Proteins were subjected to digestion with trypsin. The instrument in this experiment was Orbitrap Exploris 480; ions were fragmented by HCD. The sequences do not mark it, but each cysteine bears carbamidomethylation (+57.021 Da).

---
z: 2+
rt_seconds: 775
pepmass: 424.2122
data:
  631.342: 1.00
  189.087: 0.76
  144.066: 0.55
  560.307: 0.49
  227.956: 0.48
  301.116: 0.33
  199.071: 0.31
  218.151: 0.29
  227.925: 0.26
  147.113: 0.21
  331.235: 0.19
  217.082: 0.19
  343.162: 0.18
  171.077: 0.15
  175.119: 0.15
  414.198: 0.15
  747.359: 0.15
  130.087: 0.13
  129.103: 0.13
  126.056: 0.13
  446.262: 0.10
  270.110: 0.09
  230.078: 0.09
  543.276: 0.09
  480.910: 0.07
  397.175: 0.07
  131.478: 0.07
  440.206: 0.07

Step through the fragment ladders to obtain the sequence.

The precursor at m/z 424.2122, charge 2+, has a neutral mass of 846.410 Da.

y ions: C-terminus first, starting mass water plus a proton (19.018):
y1 147.113: +128.095 = K
y2 218.151: +71.038 = A
y3 331.235: +113.084 = L/I
y4 446.262: +115.027 = D
y5 560.307: +114.045 = N
y6 631.342: +71.035 = A
From the final y ion to the whole peptide (MH+): 216.08 = a gap that could be D + T, or E + S

Sequence with mass gaps: <216.08>ANDLAK. Any L could be I.

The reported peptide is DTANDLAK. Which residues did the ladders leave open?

DT accounts for the 216.08 gap (calc. 216.075).
Calculated mass 846.408 Da; observed 846.410 Da.

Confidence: 0.99
Ions assigned: 129.103: y_1-H2O+ | 130.087: y_1-NH3+ | 147.113: y_1+ | 189.087: a_2+ | 199.071: b_2-H2O+ | 217.082: b_2+ | 218.151: y_2+ | 230.078: internal ND | 270.110: b_3-H2O+ | 301.116: internal AND | 331.235: y_3+ | 343.162: internal NDL | 414.198: internal ANDL | 446.262: y_4+ | 543.276: y_5-NH3+ | 560.307: y_5+ | 631.342: y_6+